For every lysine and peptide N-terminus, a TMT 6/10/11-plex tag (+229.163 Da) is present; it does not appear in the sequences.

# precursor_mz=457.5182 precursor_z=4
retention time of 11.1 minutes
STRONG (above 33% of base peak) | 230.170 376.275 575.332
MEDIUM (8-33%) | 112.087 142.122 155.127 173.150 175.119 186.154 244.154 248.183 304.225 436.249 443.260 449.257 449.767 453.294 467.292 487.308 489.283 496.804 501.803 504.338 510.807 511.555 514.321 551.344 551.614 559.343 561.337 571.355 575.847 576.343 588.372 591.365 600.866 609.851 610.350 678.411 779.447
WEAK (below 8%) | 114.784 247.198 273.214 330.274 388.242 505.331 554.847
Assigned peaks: 376.28 -> y1 +K, 504.34 -> y2 +Q, 591.37 -> y3 +S, 678.41 -> y4 +S, 388.24 -> b2 +AS, 489.28 -> b3 +T, 467.29 -> b5(2+) +SK, 510.81 -> b6(2+) +S, 575.33 -> b7(2+) +E, 487.31 -> y2-NH3, 244.15 -> y2-NH3(2+), 501.80 -> b6-H2O(2+), 609.85 -> b8-H2O(2+), 273.21 -> a1, 230.17 -> tag ion, 610.35 -> b8-H2O(2+) 13C
Likeliest peptide: ASTSKSESSQK [99%]
Mods: only the fixed ones | Matched intensity: 51% | Bonds covered: 8 of 10 | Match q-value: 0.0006 | Stretches of unproven order: A1-S2, S4-K5

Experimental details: Species in the dataset: Homo sapiens and Rattus norvegicus. Protease: Arg-C. Mass spectrometer: Orbitrap Fusion Lumos. Fragmentation method: HCD.